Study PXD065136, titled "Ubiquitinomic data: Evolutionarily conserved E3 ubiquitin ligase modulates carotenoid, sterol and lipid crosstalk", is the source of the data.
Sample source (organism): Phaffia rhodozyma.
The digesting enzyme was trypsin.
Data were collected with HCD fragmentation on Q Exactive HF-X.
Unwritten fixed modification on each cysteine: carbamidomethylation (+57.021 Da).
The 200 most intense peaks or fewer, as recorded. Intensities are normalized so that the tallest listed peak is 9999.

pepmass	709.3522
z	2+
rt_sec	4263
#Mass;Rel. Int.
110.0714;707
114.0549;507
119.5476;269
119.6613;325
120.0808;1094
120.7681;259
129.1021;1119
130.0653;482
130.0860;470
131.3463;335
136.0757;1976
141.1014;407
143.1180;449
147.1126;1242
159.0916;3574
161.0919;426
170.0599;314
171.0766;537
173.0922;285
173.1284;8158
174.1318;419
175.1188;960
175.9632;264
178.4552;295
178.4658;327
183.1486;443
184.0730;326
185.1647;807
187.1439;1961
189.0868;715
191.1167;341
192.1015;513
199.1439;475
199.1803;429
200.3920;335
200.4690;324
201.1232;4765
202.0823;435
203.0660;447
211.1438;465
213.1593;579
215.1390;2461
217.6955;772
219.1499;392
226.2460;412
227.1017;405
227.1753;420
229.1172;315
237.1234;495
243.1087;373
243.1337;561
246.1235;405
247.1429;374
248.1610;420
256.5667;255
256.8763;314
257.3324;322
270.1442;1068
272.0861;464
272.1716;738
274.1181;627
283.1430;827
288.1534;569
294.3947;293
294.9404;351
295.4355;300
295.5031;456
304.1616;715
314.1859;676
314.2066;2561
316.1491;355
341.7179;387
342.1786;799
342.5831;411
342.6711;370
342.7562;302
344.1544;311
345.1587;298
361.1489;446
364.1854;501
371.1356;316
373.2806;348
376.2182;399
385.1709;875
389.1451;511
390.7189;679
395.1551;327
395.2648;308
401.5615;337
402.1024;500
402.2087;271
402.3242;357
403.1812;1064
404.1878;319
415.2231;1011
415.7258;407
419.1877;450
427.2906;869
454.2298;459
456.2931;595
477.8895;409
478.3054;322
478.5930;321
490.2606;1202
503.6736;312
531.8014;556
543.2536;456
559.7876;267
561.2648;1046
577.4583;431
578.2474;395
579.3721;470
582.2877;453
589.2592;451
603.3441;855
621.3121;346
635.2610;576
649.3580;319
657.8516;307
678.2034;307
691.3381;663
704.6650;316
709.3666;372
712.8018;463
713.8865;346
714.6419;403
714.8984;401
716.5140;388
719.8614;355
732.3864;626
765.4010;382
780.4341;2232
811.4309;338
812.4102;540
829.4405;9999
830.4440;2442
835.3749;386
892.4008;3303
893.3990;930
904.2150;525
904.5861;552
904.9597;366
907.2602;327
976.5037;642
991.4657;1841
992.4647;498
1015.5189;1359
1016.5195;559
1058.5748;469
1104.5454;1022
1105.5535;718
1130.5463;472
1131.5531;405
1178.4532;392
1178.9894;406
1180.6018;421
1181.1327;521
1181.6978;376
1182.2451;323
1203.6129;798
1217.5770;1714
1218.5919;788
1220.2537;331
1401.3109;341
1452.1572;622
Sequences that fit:
1) SLSDWPEINQTK (confident, 99%)
Chemical formula: C62H96N16O22 | Theoretical neutral mass: 1416.6885 Da | Precursor error: +0.9 ppm | Matched intensity: 44% | Bonds covered: 10 of 11 | Neutral mass: 1416.690 Da
Identified fragments:
mz,ion
129.1021,y1-H2O
130.0860,y1-NH3
147.1126,y1
159.0916,imm(W)
173.1284,a2
174.1318,a2 isotope
201.1232,b2
203.0660,internal-SD
215.1390,internal-EI-CO
227.1017,internal-PE
243.1087,internal-NQ
243.1337,internal-EI
248.1610,y2
270.1442,b3-H2O
288.1534,b3
316.1491,internal-LSD
344.1544,internal-NQT
371.1356,internal-SDW-H2O
376.2182,y3
385.1709,b4-H2O
389.1451,internal-SDW
403.1812,b4
404.1878,b4 isotope
415.2231,y7^2+
415.7258,y7^2+ isotope
454.2298,internal-PEIN
490.2606,y4
561.2648,a5
582.2877,internal-PEINQ
589.2592,b5
603.3441,y5
732.3864,y6
811.4309,y7-H2O
812.4102,y7-NH3
829.4405,y7
830.4440,y7 isotope
1015.5189,y8
1016.5195,y8 isotope
1130.5463,y9
1131.5531,y9 isotope
1217.5770,y10